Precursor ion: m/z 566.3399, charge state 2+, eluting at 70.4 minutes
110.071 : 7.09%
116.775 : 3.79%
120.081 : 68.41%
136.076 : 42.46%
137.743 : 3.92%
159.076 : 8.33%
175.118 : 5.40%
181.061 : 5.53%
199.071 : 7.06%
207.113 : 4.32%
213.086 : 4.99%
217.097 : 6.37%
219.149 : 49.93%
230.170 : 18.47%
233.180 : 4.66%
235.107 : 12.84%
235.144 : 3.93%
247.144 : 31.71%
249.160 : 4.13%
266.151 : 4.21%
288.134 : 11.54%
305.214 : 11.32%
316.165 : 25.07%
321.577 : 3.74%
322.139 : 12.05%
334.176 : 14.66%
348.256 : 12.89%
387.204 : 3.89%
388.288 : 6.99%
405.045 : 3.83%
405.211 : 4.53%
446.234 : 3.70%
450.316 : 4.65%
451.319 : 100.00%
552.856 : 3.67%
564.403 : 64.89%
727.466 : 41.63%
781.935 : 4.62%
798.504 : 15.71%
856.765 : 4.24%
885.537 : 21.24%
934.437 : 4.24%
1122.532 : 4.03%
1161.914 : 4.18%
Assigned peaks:
120.081 imm. F
136.076 imm. Y
159.076 int. SA
207.113 int. FS-CO
217.097 int. FS-H2O
219.149 a2
235.107 int. FS
247.144 b2
305.214 intact tag
316.165 b3-H2O
322.139 int. SAY
334.176 b3
387.204 b4-H2O
405.211 b4
451.319 y1
564.403 y2
727.466 y3
798.504 y4
885.537 y5
Peptide candidates:
- VFSAYIK[+304.2071] | secure
Elemental formula: C49[13C]7H87N9[15N]2O13
Bond coverage: 5 of 6
Protein: Actin-related protein 2/3 complex subunit 1A (Arpc1a, Q99PD4)
Protein positions: 168-174
Taxon: Rattus norvegicus
Observed mass: 1130.665 Da

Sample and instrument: Origin (species): Rattus norvegicus. Experimental condition: material: hippocampus; time: aged (70 weeks old at start); extract: phosphopeptide enrichment; tmt mix: ethanol gavage and water gavage rats; fraction: 11. Cleaved with trypsin. The instrument was Q Exactive HF.